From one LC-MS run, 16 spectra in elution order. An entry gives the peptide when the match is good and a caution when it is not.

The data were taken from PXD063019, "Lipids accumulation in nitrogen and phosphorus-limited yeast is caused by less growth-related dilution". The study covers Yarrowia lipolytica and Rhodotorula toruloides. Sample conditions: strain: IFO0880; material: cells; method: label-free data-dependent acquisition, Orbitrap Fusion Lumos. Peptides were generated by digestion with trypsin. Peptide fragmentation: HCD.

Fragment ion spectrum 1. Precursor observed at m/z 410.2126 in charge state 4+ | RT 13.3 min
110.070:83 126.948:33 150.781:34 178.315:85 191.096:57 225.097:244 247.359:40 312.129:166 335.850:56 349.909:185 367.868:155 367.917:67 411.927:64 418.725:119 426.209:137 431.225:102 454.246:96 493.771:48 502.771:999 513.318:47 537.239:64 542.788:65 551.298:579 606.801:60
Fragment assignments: y7²⁺ (418.725), y8²⁺ +A (454.246), y9²⁺ +P (502.771), y10²⁺ +P (551.298), y10³⁺ (367.868), b2 +SH (225.097), b3 +S (312.129), b5 +PQ (537.239), y9-H2O²⁺ (493.771), y10-NH3²⁺ (542.788), imm(H) (110.070)
Candidate peptides:
  SHSPQPPAHSPRPSR: strong

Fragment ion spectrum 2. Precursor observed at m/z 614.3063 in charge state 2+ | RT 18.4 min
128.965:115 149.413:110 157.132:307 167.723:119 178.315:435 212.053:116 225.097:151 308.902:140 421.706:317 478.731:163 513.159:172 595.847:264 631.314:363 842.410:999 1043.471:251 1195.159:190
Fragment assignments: y6 (631.314), y8 +PN (842.410), y8²⁺ (421.706), y9²⁺ +N (478.731), y10 +S (1043.471), a2 (157.132)
Candidate peptides:
  ALSNPNPQSGSR: strong

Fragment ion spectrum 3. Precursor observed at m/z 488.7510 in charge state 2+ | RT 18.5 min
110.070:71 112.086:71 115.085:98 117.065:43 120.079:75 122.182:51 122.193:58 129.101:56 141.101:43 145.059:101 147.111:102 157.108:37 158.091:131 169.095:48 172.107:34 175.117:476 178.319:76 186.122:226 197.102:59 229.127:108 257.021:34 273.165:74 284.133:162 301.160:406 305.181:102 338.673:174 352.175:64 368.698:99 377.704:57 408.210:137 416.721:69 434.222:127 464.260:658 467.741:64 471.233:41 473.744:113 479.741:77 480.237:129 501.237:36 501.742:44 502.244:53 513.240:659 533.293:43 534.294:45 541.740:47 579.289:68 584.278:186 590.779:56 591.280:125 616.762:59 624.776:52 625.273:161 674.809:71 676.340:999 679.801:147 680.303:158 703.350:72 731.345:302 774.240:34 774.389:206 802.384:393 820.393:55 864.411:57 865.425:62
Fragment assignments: y1 +R (175.117), y4 +AFA (464.260), y5 +D (579.289), y6 +P (676.340), y6²⁺ (338.673), y7²⁺ +R (416.721), b2 +SG (145.059), b3 +R (301.160), b5 +PD (513.240), b6 +A (584.278), b7 +F (731.345), b8 +A (802.384), y1-H2O (157.108), y1-NH3 (158.091), y2-NH3 (229.127), y7-NH3²⁺ (408.210), b3-NH3 (284.133), a2 (117.065), a3 (273.165), a7 (703.350), a8 (774.389), precursor-H2O²⁺ (479.741), precursor-NH3²⁺ (480.237), imm(R-NH3) (112.086), imm(F) (120.079)
Candidate peptides:
  SGRPDAFAR: strong

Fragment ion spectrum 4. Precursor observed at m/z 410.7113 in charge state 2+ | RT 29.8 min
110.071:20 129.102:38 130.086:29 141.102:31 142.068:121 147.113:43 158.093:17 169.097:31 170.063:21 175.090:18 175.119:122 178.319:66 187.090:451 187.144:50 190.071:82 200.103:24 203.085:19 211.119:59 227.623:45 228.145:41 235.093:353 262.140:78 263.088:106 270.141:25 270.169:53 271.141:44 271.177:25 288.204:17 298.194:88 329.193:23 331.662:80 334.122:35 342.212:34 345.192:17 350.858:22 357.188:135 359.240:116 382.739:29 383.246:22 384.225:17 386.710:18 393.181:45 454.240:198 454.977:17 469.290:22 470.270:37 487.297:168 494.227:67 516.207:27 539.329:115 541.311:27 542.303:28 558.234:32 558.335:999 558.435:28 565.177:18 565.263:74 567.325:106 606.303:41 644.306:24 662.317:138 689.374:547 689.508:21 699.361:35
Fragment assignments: y1 +R (175.119), y2 +L (288.204), y3 +A (359.240), y4 +Q (487.297), y6 +AM (689.374), y6²⁺ (345.192), b2 +MA (203.085), b3 +M (334.122), y1-NH3 (158.093), y2-NH3 (271.177), y3-NH3 (342.212), y4-H2O (469.290), y4-NH3 (470.270), a2 (175.090)
Candidate peptides:
  MAMQALR: strong

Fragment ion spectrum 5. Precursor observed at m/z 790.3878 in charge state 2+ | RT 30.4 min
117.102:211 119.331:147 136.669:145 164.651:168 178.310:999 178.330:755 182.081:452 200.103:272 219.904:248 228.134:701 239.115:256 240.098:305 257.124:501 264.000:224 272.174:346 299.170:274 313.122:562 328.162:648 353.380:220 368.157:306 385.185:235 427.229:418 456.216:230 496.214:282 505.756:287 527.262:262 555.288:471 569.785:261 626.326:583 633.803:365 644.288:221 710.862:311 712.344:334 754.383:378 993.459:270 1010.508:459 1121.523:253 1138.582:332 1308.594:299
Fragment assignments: no assignments
Candidate peptides: unassigned

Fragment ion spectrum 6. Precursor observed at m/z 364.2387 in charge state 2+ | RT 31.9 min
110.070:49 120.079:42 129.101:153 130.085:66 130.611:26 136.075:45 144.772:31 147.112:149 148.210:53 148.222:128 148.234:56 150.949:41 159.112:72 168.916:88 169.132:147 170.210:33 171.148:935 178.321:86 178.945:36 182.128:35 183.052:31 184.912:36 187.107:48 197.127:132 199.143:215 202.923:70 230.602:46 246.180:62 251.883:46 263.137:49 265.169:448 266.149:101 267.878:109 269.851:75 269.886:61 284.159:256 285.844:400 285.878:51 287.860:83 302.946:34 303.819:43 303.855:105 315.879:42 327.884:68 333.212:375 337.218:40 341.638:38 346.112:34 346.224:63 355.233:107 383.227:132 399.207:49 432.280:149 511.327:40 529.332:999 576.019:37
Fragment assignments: y1 +K (147.112), y2 +V (246.180), y3 +S (333.212), y4 +V (432.280), y5 +P (529.332), y5²⁺ (265.169), b2 +VV (199.143), y1-H2O (129.101), y1-NH3 (130.085), y5-H2O (511.327), a2 (171.148), precursor-H2O²⁺ (355.233), VS-CO internal (159.112), VP-CO internal (169.132), VS internal (187.107), VP internal (197.127), PVS-H2O internal (266.149), PVS internal (284.159), VPVS internal (383.227)
Candidate peptides:
  VVPVSVK: strong

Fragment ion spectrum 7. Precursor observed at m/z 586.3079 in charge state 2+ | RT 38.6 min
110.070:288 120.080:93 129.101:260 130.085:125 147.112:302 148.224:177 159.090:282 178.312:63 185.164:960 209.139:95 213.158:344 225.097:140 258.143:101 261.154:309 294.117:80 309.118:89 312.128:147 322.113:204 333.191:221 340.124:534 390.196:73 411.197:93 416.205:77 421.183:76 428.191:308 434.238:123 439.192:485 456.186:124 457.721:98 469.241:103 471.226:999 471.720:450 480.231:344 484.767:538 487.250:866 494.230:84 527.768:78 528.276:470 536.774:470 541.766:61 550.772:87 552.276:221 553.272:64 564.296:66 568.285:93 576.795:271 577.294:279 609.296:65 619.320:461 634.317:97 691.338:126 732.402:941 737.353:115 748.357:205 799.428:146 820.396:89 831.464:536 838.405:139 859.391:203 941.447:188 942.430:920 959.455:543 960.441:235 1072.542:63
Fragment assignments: no assignments
Candidate peptides: unknown

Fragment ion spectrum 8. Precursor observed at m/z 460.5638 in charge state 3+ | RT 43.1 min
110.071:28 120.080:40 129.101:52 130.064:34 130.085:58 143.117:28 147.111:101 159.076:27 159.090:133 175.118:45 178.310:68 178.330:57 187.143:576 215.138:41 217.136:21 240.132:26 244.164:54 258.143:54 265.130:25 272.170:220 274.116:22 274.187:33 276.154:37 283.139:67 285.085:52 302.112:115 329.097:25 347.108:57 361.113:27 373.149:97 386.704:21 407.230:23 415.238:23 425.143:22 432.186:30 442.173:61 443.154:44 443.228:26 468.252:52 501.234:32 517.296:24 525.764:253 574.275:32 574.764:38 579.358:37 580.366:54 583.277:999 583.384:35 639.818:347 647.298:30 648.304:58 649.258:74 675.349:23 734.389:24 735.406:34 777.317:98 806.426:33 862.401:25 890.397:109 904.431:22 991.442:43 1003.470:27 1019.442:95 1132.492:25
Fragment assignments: y1 +K (147.111), y2 +E (276.154), y4 +QI (517.296), y7²⁺ +RFD (468.252), y8²⁺ +D (525.764), y9²⁺ +D (583.277), y10²⁺ +L (639.818), b2 +TL (215.138), b8 (991.442), y1-H2O (129.101), y1-NH3 (130.085), y2-H2O (258.143), y9-H2O²⁺ (574.275), y9-NH3²⁺ (574.764), a2 (187.143), imm(F) (120.080)
Candidate peptides:
  TLDDRFDQIEK: very strong

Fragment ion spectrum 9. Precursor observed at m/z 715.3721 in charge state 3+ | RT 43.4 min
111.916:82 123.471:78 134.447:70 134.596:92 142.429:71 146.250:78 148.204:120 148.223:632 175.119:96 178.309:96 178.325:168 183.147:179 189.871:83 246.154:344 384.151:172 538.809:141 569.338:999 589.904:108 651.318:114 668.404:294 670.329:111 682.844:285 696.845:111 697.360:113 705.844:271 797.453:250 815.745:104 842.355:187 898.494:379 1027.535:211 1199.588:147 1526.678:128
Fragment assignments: no assignments
Candidate peptides: unidentified

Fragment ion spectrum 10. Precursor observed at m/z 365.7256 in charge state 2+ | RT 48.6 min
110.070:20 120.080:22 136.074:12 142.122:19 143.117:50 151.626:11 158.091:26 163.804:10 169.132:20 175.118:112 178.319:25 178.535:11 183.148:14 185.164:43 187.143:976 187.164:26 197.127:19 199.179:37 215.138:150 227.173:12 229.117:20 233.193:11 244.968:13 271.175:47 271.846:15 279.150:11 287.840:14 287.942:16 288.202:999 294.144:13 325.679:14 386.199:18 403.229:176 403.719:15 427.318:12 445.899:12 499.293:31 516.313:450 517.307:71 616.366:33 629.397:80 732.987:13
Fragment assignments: no assignments
Candidate peptides: no peptide assigned

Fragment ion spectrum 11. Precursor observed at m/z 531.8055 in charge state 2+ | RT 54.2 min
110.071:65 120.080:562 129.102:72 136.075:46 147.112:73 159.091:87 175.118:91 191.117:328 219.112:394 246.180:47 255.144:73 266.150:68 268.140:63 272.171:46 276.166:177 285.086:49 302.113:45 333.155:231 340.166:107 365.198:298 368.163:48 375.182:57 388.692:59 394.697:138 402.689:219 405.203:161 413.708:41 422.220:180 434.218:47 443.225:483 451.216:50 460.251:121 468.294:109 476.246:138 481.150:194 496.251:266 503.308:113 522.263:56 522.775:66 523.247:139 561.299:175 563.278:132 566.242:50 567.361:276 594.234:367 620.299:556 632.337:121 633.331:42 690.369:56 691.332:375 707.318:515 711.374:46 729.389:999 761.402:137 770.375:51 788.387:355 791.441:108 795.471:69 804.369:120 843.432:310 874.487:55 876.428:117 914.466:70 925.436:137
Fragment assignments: y1 +R (175.118), y2 +P (272.171), y4 +PV (468.294), y5 +V (567.361), y7 +ID (795.471), b2 +(pyro)-QR (268.140), b4 +ID (496.251), b7 +VPV (791.441), y2-NH3 (255.144)
Candidate peptides:
  (pyro)-QRIDVPVPR: moderate
Probable co-eluting peptide: DC(nem)HLIPPAGSAETR, charge 3, m/z 531.25; its peaks: y2 (276.166), y4 (476.246), b3 (481.150), y5 (563.278), b4 (594.234), y6 (620.299), y7 (691.332), b5 (707.318), y8 (788.387), b6 (804.369)

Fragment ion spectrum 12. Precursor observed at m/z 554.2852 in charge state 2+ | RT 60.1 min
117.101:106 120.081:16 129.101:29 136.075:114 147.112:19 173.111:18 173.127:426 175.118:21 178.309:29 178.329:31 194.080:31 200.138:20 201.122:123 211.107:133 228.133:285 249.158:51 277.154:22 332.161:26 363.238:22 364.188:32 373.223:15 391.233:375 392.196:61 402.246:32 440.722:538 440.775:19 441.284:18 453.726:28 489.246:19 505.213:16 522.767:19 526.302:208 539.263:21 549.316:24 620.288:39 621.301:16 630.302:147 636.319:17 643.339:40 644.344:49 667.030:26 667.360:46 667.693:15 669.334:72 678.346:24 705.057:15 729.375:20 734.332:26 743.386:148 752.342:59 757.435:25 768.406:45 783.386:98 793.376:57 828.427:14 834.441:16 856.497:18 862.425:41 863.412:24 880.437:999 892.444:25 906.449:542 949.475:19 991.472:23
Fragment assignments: y1 +K (147.112), y3 +MN (392.196), y4 +F (539.263), y6 +PF (783.386), y7 +P (880.437), y7²⁺ (440.722), b2 +VQ (228.133), y1-H2O (129.101), y7-NH3 (863.412), y8-NH3 (991.472), b2-NH3 (211.107), a2 (200.138), PPFF internal (489.246), PPFFM internal (620.288), PPFFMN internal (734.332), imm(F) (120.081)
Candidate peptides:
  VQPPFFMNK: strong
Probable co-eluting peptide: HVVFGEVVDGM(ox)DIVK, charge 3, m/z 553.95; its peaks: b6 (669.334), y6 (678.346), b7 (768.406), y7 (793.376), y8 (892.444)

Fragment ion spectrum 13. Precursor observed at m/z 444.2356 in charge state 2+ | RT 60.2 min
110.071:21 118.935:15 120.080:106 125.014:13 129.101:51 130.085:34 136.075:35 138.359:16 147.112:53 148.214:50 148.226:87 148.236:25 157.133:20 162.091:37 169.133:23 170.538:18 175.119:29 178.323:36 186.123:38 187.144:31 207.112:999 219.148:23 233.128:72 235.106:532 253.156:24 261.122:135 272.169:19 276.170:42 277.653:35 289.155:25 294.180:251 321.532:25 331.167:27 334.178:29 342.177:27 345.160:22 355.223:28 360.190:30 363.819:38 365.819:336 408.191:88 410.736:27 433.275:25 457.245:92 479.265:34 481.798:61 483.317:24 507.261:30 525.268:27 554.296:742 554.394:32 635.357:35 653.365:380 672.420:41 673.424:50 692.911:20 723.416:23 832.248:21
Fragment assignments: y1 +K (147.112), y2 +F (294.180), y3 +Y (457.245), y4 +P (554.296), y4²⁺ (277.653), y5 +V (653.365), b2 +SF (235.106), b3 +V (334.178), y1-H2O (129.101), y1-NH3 (130.085), y2-H2O (276.170), a2 (207.112), PY-CO internal (233.128), PY internal (261.122), VPY internal (360.190), PYF internal (408.191), FVPY internal (507.261), imm(F) (120.080), imm(Y) (136.075)
Candidate peptides:
  SFVPYFK: strong

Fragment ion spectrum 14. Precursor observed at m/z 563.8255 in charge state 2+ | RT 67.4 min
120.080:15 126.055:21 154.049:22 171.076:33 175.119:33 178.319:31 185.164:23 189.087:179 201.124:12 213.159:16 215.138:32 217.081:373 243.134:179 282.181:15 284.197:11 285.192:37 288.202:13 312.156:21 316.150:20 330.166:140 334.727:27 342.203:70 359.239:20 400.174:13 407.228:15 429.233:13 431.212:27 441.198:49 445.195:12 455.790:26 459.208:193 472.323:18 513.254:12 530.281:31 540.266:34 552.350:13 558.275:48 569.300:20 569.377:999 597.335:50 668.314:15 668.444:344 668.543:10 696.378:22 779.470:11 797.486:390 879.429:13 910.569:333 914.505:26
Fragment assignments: y1 +R (175.119), y2 +I (288.202), y3 +A (359.239), y4 +I (472.323), y5 +P (569.377), y5²⁺ (285.192), y6 +V (668.444), y6²⁺ (334.727), y7 +E (797.486), y8 +L (910.569), y8²⁺ (455.790), b2 +SE (217.081), b3 +L (330.166), b4 +E (459.208), b5 +V (558.275), y5-NH3 (552.350), y7-H2O (779.470), b3-H2O (312.156), b4-H2O (441.198), b5-H2O (540.266), a2 (189.087), a4 (431.212), a5 (530.281), EL-CO internal (215.138), EL internal (243.134), PIA internal (282.181), LEV internal (342.203)
Candidate peptides:
  SELEVPIAIR: strong

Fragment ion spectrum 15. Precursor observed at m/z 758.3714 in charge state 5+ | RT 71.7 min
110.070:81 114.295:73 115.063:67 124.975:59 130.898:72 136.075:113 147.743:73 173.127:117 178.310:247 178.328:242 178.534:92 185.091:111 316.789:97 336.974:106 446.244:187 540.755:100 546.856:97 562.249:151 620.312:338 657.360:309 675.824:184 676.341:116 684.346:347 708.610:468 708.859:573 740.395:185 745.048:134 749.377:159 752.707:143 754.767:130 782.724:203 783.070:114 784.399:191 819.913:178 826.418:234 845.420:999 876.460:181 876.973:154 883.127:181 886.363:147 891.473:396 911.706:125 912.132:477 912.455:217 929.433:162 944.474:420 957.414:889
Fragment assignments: y7 (657.360), y9 +PH (891.473), y9²⁺ (446.244), y12²⁺ +GYQ (620.312), y13²⁺ +Q (684.346), y15²⁺ +SL (784.399), y16²⁺ +A (819.913), y17²⁺ +L (876.460), y21³⁺ (745.048), y22³⁺ +L (782.724), y23³⁺ +M (826.418), y24³⁺ +G (845.420), y25³⁺ +I (883.127), y26³⁺ +S (912.132), y27³⁺ +P (944.474), b9 (886.363), b10 +A (957.414), y13-NH3²⁺ (675.824), b12-H2O²⁺ (562.249), precursor-H2O⁵⁺ (754.767), PS internal (185.091), imm(H) (110.070), imm(Y) (136.075)
Candidate peptides:
  SGSQQHFGGAPSIGMLSQHELASLQGYQPHPGTLGGR: strong

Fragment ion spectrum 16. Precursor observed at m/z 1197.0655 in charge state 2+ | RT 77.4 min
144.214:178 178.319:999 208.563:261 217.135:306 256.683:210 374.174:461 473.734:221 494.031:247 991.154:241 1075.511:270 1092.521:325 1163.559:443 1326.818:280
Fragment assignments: y10 (1092.521), y11 +A (1163.559), b3 +LME (374.174), y10-NH3 (1075.511), a2 (217.135)
Candidate peptides:
  LMELADSDNQLAQEGAFNALDK: weak